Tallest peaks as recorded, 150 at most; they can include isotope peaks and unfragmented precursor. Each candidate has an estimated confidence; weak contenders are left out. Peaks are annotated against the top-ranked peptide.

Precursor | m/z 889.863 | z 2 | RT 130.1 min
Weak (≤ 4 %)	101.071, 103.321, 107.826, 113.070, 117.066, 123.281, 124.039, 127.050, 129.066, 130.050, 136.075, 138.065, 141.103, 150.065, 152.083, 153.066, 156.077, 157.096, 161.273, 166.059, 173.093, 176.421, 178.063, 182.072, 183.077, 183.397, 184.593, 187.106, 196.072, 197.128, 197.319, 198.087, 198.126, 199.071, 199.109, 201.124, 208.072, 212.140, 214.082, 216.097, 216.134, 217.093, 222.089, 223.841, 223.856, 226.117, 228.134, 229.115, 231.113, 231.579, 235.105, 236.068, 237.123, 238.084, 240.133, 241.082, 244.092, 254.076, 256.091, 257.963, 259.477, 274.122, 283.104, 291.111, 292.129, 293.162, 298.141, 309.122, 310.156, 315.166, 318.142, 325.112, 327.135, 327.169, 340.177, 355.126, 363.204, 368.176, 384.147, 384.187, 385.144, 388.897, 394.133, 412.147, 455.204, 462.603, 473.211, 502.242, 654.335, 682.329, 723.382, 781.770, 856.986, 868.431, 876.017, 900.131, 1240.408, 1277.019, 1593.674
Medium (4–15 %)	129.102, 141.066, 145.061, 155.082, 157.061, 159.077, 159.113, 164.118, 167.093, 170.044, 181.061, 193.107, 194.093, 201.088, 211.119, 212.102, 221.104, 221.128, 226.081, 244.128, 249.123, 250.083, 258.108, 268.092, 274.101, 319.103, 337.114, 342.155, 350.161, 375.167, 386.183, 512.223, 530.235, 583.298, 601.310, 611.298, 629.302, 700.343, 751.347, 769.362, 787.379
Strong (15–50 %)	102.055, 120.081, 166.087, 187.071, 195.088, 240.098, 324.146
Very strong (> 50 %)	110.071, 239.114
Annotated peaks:
166.087: y1 +F
237.123: y2 +A
239.114: b2 +HT
386.183: b3 +F
473.211: b4 +S
530.235: b5 +G
629.302: b6 +V
700.343: b7 +A
787.379: b8 +S
221.104: b2-H2O
368.176: b3-H2O
455.204: b4-H2O
512.223: b5-H2O
611.298: b6-H2O
682.329: b7-H2O
769.362: b8-H2O
868.431: b9-H2O
211.119: a2
502.242: a5
601.310: a6
117.066: SG-CO internal
127.050: SG-H2O internal
129.102: GV-CO internal
141.066: AS-H2O internal
145.061: SG internal
157.096: GV internal
159.077: AS internal
159.113: SV-CO internal
173.093: EA-CO internal
183.077: EA-H2O internal
187.071: GE internal
187.106: SV internal
201.088: EA internal
221.128: TF-CO internal
226.117: SGV-H2O internal
228.134: GVA internal
231.113: TF-H2O internal
240.098: GEA-H2O internal
244.128: SGV internal
249.123: TF internal
258.108: GEA internal
292.129: FSG internal
315.166: SGVA internal
102.055: immonium E
110.071: immonium H
120.081: immonium F
167.093: y1 isotope
Best match: HTFSGVASVES[Phospho]SSGEAF (55%); else HTFSGVASVESS[Phospho]SGEAF (25%); else HTFSGVASVESSS[Phospho]GEAF (15%); else HTFSGVAS[Phospho]VESSSGEAF (5%)
The site of the modification is ambiguous.
Protein: Alpha-2-HS-glycoprotein (AHSG, P12763) | Measured neutral mass: 1777.711 Da

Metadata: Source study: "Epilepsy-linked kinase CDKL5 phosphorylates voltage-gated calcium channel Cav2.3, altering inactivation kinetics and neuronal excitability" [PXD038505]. Biological source: Mus musculus. Recorded for this sample: material: primary cortical neurons; time: 12 days in vitro; extract: TiO2 phosphopeptide enrichment; silac mix: Cdkl5 wild type and Cdkl5 knockout (1:1, label-swapped). The proteins were cleaved with trypsin. For these measurements the instrument was LTQ Orbitrap Velos and fragmentation was done by HCD.